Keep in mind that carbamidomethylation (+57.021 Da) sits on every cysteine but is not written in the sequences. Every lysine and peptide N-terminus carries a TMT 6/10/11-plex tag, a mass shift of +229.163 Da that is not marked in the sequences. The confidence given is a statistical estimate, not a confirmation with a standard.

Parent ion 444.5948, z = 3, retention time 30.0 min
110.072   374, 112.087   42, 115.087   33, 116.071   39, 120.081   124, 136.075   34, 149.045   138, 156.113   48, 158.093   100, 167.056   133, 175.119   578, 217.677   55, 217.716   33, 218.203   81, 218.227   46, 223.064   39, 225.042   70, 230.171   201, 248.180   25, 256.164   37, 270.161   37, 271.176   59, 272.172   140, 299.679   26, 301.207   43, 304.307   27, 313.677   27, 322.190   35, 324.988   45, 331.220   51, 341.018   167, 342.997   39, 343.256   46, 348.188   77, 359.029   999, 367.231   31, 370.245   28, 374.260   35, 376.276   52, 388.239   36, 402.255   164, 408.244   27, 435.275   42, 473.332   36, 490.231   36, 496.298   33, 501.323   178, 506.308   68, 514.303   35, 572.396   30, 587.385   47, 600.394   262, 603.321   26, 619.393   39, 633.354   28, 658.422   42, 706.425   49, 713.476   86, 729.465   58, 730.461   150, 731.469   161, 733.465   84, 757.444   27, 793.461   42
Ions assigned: 110.072 immonium H; 112.087 immonium R-NH3; 120.081 immonium F; 158.093 y1-NH3; 175.119 y1; 230.171 intact tag; 270.161 b3^2; 313.677 b4^2; 322.190 y2; 331.220 b1; 348.188 b5-H2O^2; 374.260 a2; 402.255 b2; 435.275 y3; 506.308 y4; 619.393 y5; 706.425 y6; 793.461 y7
Proposed sequence: TAHSSLALFR
Conf.: secure
PTMs: only the fixed ones | Explained intensity: 35% | Cleavages seen: 9 of 9 | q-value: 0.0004 | Protein's organism: Rattus norvegicus | Order not shown by the fragments: none

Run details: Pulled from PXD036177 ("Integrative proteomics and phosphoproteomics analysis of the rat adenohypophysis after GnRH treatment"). Source species: Rattus norvegicus. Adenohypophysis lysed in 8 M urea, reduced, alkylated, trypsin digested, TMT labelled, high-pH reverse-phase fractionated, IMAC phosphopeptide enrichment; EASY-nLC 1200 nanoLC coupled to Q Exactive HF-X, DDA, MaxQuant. Enzyme: trypsin. The experiment used HCD for fragmentation.